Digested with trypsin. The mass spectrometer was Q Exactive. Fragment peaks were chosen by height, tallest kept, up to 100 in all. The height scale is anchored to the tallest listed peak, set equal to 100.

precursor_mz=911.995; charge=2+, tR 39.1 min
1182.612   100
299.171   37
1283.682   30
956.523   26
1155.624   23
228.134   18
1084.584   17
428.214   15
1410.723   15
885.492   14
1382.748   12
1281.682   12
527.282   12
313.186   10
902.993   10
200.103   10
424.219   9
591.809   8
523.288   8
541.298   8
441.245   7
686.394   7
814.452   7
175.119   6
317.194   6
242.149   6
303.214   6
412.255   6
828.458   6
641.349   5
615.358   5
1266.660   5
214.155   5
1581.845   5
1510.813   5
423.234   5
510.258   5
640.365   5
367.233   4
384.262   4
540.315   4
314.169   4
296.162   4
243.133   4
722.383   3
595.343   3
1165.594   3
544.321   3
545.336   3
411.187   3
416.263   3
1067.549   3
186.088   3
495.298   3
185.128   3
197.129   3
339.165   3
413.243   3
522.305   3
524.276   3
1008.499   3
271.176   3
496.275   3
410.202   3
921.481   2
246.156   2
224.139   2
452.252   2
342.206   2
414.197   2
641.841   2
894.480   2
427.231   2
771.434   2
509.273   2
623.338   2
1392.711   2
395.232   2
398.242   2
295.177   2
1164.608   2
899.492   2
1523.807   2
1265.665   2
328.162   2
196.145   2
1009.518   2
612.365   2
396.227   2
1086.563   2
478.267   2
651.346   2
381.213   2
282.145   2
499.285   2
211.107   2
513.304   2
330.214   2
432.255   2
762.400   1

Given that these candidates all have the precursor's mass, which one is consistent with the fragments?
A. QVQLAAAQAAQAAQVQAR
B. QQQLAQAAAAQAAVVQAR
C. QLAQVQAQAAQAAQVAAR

Candidate C.

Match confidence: almost certain, 99%
Peak identities: 175.119 [y1], 246.156 [y2], 317.194 [y3], 416.263 [y4], 544.321 [y5], 615.358 [y6], 686.394 [y7], 814.452 [y8], 885.492 [y9], 956.523 [y10], 1084.584 [y11], 1155.624 [y12], 1283.682 [y13], 1382.748 [y14], 1510.813 [y15], 1581.845 [y16], 242.149 [b2], 313.186 [b3], 441.245 [b4], 540.315 [b5], 1266.660 [y13-17], 224.139 [b2-18], 295.177 [b3-18], 296.162 [b3-17], 423.234 [b4-18], 424.219 [b4-17], 522.305 [b5-18], 523.288 [b5-17], 651.346 [b6-17], 722.383 [b7-17], 921.481 [b9-17], 214.155 [a2], 902.993 [prec-18^2+], 185.128 [internal LA], 200.103 [internal AQ], 328.162 [internal QAQ], 427.231 [internal AQVQ]
Further peaks fit a co-eluting peptide: INAIEVPEGAGPELEKR/2 at m/z 911.50, with 228.134 [b2], 299.171 [b3], 303.214 [y2], 412.255 [b4], 432.255 [y3], 541.298 [b5], 640.365 [b6], 771.434 [y6], 828.458 [y7], 899.492 [y8], 1182.612 [y11], 1281.682 [y12], 1410.723 [y13], 1523.807 [y14]